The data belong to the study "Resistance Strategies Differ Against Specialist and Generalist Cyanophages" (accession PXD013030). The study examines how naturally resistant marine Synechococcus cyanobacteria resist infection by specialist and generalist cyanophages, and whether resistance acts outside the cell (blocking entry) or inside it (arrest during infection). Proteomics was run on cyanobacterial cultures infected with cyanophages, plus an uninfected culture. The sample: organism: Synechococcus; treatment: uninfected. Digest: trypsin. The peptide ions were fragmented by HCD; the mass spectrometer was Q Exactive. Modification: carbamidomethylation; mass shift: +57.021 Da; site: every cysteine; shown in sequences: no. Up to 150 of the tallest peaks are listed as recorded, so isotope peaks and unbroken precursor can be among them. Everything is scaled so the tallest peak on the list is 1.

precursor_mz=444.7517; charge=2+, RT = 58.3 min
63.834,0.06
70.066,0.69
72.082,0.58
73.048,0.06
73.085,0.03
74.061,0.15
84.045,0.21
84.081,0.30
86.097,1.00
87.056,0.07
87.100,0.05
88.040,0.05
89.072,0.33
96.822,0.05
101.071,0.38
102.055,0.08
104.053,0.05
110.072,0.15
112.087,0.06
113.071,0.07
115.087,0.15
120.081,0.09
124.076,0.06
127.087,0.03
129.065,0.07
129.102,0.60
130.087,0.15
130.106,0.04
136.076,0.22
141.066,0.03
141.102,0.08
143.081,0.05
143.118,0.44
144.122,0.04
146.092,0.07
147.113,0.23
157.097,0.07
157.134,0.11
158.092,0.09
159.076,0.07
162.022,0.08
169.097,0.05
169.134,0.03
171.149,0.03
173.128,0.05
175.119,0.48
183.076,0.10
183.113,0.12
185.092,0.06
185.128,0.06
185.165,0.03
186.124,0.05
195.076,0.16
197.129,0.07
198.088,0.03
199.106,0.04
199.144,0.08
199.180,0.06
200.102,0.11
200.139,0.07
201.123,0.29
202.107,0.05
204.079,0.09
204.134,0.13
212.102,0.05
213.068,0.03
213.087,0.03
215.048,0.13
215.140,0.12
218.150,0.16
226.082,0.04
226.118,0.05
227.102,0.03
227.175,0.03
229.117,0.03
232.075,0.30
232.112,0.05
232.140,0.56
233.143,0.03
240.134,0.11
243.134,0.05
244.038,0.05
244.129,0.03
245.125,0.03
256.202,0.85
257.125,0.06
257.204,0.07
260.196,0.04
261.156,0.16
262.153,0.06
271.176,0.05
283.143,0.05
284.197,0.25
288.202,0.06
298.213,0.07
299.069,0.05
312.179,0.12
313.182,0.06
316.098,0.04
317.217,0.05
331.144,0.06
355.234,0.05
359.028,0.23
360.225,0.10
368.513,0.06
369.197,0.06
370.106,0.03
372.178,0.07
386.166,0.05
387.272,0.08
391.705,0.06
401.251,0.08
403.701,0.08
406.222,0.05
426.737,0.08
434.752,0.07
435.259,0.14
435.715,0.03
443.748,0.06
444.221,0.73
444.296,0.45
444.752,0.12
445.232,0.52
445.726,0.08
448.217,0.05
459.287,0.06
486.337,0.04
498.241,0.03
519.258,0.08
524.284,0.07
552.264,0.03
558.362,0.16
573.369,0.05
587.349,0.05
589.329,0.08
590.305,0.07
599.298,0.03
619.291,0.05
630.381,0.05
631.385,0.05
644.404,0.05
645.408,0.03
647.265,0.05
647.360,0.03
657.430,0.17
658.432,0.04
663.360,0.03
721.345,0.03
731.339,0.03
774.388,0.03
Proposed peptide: ACVVVVNK (prob. 0.90)
Chemical formula: C38H69N11O11S
Theoretical neutral mass: 887.4899 Da
Error: -1.2 ppm
Intensity explained: 18%
Backbone bonds with an ion: 5 of 7
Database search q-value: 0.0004
Fragment annotation:
* 129.10 = y1-18
* 72.08 = imm(V)
* 232.08 = b2
* 84.08 = imm(K-17)
* 147.11 = y1
* 657.43 = y6
* 558.36 = y5
* 261.16 = y2
* 130.09 = y1-17
* 444.75 = p^2+
* 360.23 = y3
* 204.08 = a2
* 87.06 = imm(N)
* 331.14 = b3
* 130.11 = y1-18 13C
* 658.43 = y6 13C
* 73.09 = imm(V) 13C
* 244.13 = y2-17